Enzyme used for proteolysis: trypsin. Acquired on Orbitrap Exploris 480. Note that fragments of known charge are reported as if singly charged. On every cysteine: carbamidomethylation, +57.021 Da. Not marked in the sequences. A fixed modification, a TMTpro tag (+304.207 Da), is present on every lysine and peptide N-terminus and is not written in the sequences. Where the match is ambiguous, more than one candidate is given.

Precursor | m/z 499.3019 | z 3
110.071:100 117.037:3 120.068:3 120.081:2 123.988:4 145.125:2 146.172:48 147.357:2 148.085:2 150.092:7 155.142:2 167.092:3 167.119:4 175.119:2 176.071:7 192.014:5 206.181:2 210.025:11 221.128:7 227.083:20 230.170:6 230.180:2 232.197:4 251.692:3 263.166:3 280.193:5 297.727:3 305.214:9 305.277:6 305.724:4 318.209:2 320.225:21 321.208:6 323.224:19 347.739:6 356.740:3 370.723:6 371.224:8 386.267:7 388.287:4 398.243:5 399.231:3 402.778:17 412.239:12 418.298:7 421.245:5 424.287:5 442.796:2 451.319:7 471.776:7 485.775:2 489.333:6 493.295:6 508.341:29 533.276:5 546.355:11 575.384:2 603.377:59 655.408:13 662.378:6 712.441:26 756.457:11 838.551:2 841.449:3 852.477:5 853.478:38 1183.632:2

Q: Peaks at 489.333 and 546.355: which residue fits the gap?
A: The step is 57.022; glycine (G) has residue mass 57.021 and matches it.

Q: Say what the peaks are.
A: 451.319 is y1+, 508.341 is y2+, 655.408 is y3+, 756.457 is y4+, 418.298 is b1+, 489.333 is b2+, 546.355 is b3+, 603.377 is b4+, 370.723 is b5++, 421.245 is b6++, 412.239 is b6-H2O++, 485.775 is b7-H2O++, 575.384 is a4+, 493.295 is precursor-H2O+++, 110.071 is imm H, 120.081 is imm F, 305.214 is whole tag

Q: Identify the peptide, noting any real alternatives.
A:
  IAGGHTFGK (confident)

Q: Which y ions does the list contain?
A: y1, y2, y3 and y4.

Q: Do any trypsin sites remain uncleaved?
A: Zero missed sites.

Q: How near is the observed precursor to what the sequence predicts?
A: Error in ppm: +2.3 (calculated m/z 499.3007).